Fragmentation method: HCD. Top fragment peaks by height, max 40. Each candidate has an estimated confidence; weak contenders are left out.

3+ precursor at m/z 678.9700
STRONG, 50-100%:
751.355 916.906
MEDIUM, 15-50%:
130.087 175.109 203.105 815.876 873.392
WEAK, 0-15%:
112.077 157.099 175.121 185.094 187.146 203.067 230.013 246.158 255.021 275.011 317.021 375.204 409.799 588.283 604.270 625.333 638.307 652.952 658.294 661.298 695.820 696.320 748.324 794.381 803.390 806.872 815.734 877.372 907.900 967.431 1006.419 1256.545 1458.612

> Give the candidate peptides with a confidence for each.
TTSDEPERIEESGNDEAR [firm, 99%]

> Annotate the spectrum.
* 175.109 = a2
* 175.121 = y1
* 185.094 = b2-H2O
* 203.067 = internal SD
* 203.105 = b2
* 246.158 = y2
* 375.204 = y3
* 604.270 = y5
* 625.333 = internal PERIE
* 638.307 = y11++
* 661.298 = y6
* 748.324 = y7
* 751.355 = y13++
* 806.872 = y14-H2O++
* 815.876 = y14++
* 873.392 = y15++
* 877.372 = y8
* 907.900 = y16-H2O++
* 916.906 = y16++
* 967.431 = y17++
* 1006.419 = y9

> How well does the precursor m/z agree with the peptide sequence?
The mass error is +5.3 ppm, as the calculated m/z is 678.9664.

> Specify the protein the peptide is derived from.
SWI/SNF complex subunit SMARCC2 (SMARCC2, Q8TAQ2), residues 743 to 760.